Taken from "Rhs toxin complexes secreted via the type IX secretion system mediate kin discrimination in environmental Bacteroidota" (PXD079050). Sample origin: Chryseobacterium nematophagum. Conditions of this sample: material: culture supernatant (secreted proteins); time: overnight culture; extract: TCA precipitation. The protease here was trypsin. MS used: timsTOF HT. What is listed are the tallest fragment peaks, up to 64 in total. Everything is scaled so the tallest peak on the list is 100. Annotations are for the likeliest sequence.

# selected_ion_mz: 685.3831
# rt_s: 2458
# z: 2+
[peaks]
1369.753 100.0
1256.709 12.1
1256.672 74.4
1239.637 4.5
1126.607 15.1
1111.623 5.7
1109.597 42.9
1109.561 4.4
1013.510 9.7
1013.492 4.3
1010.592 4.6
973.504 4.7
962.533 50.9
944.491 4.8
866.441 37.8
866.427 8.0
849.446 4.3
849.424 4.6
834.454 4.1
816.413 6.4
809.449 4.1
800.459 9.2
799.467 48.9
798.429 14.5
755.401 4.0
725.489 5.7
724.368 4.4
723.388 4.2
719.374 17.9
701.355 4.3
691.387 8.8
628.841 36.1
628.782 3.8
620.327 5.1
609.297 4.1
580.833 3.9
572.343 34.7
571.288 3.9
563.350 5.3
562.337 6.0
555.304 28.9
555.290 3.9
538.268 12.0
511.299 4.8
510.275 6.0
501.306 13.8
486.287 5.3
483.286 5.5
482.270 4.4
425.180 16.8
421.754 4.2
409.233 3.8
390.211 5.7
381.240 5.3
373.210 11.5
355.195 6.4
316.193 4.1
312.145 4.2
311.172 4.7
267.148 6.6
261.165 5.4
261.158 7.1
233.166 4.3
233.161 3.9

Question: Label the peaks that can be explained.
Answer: 1369.753 = precursor | 1256.672 = y10 | 962.533 = y8 | 799.467 = y7 | 1109.597 = y9 | 628.841 = y10 2+ | 572.343 = y5 | 555.304 = y9 2+ | 1126.607 = b9 | 798.429 = b6 | 501.306 = y4 | 538.268 = int(FYNI) | 373.210 = y3 | 261.158 = b2 | 355.195 = y3-H2O | 483.286 = y4-H2O | 620.327 = y10-NH3 2+ | 1239.637 = y10-NH3 | 1109.561 = b9-NH3 | 233.166 = a2 | 555.290 = b9-NH3 2+ | 571.288 = b4

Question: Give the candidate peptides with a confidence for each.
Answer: LFFYNIAKEPK - 99%

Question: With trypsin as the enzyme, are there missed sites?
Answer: Missed cleavage count: 1; located after K8.